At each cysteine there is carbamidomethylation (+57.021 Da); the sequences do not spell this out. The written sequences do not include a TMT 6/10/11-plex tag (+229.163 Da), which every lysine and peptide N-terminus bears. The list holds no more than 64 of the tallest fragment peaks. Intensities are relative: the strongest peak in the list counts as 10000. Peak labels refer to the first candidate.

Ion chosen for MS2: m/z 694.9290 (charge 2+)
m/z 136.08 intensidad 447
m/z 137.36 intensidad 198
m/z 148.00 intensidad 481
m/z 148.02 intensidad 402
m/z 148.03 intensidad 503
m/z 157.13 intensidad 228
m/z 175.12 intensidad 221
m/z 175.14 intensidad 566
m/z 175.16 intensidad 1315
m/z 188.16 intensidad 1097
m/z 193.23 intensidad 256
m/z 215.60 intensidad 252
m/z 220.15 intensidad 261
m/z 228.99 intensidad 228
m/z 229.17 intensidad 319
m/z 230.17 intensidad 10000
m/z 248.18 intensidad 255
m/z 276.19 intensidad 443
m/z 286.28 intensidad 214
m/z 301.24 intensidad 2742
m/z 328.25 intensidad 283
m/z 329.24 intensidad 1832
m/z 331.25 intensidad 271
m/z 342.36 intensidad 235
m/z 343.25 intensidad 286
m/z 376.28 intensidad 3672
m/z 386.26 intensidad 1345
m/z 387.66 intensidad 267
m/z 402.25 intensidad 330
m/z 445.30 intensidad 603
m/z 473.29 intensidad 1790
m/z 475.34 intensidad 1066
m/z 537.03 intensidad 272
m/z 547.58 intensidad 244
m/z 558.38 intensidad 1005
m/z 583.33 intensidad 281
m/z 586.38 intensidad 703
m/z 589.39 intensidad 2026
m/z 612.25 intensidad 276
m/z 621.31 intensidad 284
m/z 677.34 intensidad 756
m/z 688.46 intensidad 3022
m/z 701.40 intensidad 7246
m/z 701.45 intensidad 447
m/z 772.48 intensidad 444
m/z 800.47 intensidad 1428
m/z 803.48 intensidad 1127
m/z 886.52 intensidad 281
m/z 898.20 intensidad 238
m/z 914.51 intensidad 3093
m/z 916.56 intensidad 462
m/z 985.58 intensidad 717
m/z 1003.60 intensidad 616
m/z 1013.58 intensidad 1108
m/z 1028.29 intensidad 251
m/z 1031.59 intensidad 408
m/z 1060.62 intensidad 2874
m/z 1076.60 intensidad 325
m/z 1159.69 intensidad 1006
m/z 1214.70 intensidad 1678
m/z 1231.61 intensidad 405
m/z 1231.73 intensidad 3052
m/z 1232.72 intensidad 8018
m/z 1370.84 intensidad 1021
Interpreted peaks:
376.28 y(1) +K
475.34 y(2) +V
589.39 y(3) +N
688.46 y(4) +V
803.48 y(5) +D
1003.60 y(7) +SL
1060.62 y(8) +G
329.24 b(1) +V
386.26 b(2) +G
473.29 b(3) +S
586.38 b(4) +L
701.40 b(5) +D
800.47 b(6) +V
914.51 b(7) +N
1013.58 b(8) +V
985.58 y(7)-H2O
301.24 a(1)
445.30 a(3)
558.38 a(4)
772.48 a(6)
886.52 a(7)
230.17 intact tag
What it could be: {"VGSLDVNVK": "near certain, 99%"}
Mods: only the fixed ones | Formula: C56[13C]8H111N13[15N]2O18 | Theoretical neutral mass: 1387.8441 Da | Precursor mass error: -0.4 ppm | Intensity explained: 63% | From protein: AHNAK nucleoprotein (Ahnak, E9Q616) | Residues whose order the peaks leave open: none

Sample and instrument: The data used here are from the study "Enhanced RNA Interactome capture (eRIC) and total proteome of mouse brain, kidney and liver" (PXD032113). This one is from Mus musculus. Conditions of this sample: strain: C57BL/6J; genotype: wild type. Peptides were generated by digestion with trypsin. Data acquired on Orbitrap Fusion Lumos.